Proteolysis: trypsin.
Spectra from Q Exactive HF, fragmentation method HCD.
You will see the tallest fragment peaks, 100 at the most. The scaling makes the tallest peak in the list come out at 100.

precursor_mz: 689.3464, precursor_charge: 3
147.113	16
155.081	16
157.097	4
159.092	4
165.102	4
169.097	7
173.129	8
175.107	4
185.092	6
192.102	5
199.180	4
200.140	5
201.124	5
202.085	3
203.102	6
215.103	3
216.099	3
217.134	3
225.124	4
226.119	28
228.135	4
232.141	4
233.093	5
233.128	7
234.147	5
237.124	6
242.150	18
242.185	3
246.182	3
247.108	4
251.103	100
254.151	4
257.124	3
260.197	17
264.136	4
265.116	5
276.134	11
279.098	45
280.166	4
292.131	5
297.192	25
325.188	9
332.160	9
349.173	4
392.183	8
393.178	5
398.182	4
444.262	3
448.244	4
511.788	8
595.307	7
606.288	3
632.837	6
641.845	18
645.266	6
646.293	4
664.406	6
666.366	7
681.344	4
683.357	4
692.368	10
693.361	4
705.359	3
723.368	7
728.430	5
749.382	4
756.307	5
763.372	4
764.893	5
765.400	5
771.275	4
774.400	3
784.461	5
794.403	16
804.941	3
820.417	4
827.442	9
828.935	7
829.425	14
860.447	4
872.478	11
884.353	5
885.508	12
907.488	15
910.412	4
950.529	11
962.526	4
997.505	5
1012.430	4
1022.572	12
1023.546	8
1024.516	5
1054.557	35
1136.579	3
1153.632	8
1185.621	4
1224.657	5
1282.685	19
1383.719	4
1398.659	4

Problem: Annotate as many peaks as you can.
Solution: y1 147.11; y2 260.20; y6 784.46; y7 885.51; y8 1022.57; y8²⁺ 511.79; y9 1185.62; y10 1282.69; y10²⁺ 641.85; y11 1383.72; y11²⁺ 692.37; b2 279.10; b3 392.18; y2-H2O 242.19; y10-H2O²⁺ 632.84; y12-H2O²⁺ 764.89; y13-NH3²⁺ 829.43; a2 251.10; QYT internal 393.18; PYH internal 398.18; y12-H2O²⁺ iso1 765.40

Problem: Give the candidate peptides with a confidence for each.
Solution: DYLQYTPYHTFTYILK - 99%
Probable second peptide in the scan: GPAVFLAQFVDSK/2 at m/z 689.87, with b2 155.08; b3 226.12; y2 234.15; b4 325.19; y3 349.17; y4 448.24; y5 595.31; y6 723.37; y7 794.40; y8 907.49; y9 1054.56; y10 1153.63; y11 1224.66